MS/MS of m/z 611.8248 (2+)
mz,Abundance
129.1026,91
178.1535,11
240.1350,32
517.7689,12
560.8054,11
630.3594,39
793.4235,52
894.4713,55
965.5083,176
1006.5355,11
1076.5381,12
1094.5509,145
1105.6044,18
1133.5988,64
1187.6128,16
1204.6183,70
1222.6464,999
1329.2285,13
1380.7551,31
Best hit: KEATYGERVVA - 0.99
Mods: none
Molecular formula: C53H87N15O18
Calculated monoisotopic mass: 1221.6354 Da
Error: -0.2 ppm
Explained intensity: 86%
Backbone bonds with an ion: 7 of 10
From protein: Ribonucleoside-diphosphate reductase subunit M2 (RRM2, P31350)
Residues: 217-227
Taxon: Homo sapiens
Precursor neutral mass: 1221.635 Da
Ions assigned:
1222.6464: prec
965.5083: y9
1094.5509: y10
1133.5988: b10
894.4713: y8
793.4235: y7
630.3594: y6
240.1350: b2-H2O
1105.6044: a10
517.7689: b9^2
1076.5381: y10-H2O

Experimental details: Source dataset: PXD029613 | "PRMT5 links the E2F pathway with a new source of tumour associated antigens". The biological source of the sample is Homo sapiens. HLA class I complexes immunoprecipitated with W6/32 antibody, eluted with acetic acid, peptides separated on ProSwift RP-1S into two pooled fractions (even/odd), label-free, Orbitrap Fusion Lumos. Conditions of this sample: strain: HCT116; material: colon cancer cells. The peptides were analyzed without enzymatic digestion. MS used: Orbitrap Fusion Lumos.